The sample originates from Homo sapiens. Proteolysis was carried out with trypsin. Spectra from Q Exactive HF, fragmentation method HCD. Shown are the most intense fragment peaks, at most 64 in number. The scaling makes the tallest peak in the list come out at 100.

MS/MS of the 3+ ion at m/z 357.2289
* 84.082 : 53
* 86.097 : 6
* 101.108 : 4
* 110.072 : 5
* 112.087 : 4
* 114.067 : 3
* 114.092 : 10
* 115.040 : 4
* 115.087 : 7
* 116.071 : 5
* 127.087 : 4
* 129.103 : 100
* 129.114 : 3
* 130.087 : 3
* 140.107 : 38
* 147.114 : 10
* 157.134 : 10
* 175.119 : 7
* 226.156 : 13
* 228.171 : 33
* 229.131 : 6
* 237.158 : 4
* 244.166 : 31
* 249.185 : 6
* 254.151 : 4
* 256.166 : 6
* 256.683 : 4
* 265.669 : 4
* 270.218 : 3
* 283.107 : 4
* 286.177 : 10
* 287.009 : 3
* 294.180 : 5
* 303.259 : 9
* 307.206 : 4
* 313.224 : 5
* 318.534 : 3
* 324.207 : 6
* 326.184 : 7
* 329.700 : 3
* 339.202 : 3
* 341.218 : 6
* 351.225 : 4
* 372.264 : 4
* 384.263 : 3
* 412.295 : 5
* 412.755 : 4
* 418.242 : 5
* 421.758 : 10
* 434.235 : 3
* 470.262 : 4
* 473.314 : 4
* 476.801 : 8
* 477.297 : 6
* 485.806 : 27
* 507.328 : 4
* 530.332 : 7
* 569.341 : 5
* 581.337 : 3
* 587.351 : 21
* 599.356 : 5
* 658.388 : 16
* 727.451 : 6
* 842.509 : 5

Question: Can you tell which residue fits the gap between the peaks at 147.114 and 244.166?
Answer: The spacing comes out at 97.052. That corresponds to proline (P), residue mass 97.053.

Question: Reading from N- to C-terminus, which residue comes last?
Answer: Lysine, K.

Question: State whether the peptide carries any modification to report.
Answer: Yes. What should be reported: propionylation on K3.

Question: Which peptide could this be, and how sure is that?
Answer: VKK[+56.0262]AGGTKPK (90%)

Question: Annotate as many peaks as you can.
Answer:
y1: 147.11
y2: 244.17
y3: 372.26
y4: 473.31
y4^2+: 237.16
y5: 530.33
y5^2+: 265.67
y6: 587.35
y6^2+: 294.18
y7: 658.39
y7^2+: 329.70
y8: 842.51
y8^2+: 421.76
y9^2+: 485.81
y9^3+: 324.21
b2: 228.17
b3: 412.30
y1-H2O: 129.10
y1-NH3: 130.09
y2-H2O: 226.16
y6-H2O: 569.34
y8-H2O^2+: 412.76
y9-H2O^2+: 476.80
y9-NH3^2+: 477.30
precursor-H2O^3+: 351.23
int KK[+56.0262]A: 384.26
immonium K-NH3: 84.08
immonium K: 101.11